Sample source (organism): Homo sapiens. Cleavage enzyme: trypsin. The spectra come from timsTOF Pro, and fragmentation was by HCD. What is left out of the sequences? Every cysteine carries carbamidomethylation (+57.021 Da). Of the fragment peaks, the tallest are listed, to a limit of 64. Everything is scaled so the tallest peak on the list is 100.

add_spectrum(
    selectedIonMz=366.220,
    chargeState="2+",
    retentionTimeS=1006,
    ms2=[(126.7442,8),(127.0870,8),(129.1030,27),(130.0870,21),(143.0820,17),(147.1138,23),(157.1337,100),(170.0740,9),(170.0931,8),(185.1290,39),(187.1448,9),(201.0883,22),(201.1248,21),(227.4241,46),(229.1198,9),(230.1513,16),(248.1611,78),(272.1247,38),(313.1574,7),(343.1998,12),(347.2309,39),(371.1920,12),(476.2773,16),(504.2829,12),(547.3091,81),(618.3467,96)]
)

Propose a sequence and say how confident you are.
LAAEVTK (almost certain)

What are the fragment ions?
129.1030 y1-H2O; 130.0870 y1-NH3; 143.0820 internal AA; 147.1138 y1; 157.1337 a2; 185.1290 b2; 201.0883 internal AE; 201.1248 internal VT; 229.1198 internal EV; 230.1513 y2-H2O; 248.1611 y2; 272.1247 internal AAE; 347.2309 y3; 371.1920 internal AAEV; 476.2773 y4; 547.3091 y5; 618.3467 y6

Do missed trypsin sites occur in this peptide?
Zero.

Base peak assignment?
The ion a2 gives the peak at m/z 157.1337; it corresponds to the first 2 residues (LA), charge 1+, minus CO.